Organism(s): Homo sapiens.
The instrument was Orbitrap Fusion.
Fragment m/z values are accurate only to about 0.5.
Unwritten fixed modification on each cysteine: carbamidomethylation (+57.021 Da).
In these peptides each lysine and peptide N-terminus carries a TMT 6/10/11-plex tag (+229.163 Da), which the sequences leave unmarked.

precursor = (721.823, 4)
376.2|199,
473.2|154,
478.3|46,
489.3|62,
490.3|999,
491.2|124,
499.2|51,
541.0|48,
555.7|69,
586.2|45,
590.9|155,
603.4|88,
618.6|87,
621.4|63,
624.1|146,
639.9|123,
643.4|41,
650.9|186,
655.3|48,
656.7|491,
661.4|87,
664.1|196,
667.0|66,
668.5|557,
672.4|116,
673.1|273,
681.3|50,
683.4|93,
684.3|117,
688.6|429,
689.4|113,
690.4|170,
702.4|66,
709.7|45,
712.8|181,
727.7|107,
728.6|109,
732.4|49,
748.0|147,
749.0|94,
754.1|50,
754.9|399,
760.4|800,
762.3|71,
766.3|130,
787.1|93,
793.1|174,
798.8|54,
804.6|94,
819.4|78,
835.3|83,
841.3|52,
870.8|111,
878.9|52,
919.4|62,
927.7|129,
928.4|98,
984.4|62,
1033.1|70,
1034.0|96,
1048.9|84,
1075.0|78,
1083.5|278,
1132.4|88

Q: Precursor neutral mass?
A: The expression (m/z − 1.00728) × 4 evaluates to 2883.263 Da.

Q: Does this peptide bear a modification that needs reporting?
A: The answer is yes: phosphorylation on S5, phosphorylation on S9 and oxidation on M11.

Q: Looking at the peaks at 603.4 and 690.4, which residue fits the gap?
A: The spacing comes out at 87.0. That corresponds to serine (S), residue mass 87.0.

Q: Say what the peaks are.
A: 376.2 = y1 | 473.2 = y2-NH3 | 490.3 = y2 | 491.2 = y2 13C | 586.2 = y3-NH3 | 603.4 = y3 | 624.1 = y9^2 | 639.9 = b10-H3PO4^2 | 643.4 = b4 | 672.4 = y4-H2O or y10-H2O^2 | 681.3 = y10^2 | 688.6 = b10^2 | 690.4 = y4 | 754.9 = y11^2 | 762.3 = b11^2 | 804.6 = y12^2 | 819.4 = y5 | 835.3 = b13-H3PO4^2 | 841.3 = b6-H3PO4 | 870.8 = b14-H3PO4^2 | 878.9 = y13-H2O^2 | 984.4 = b16-H3PO4^2 | 1048.9 = b17-H3PO4^2 | 1132.4 = b18-H2O^2

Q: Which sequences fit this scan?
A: DINAS[+79.9663]ENGS[+79.9663]VM[+15.9949]DEANLESLNK, confident, 99%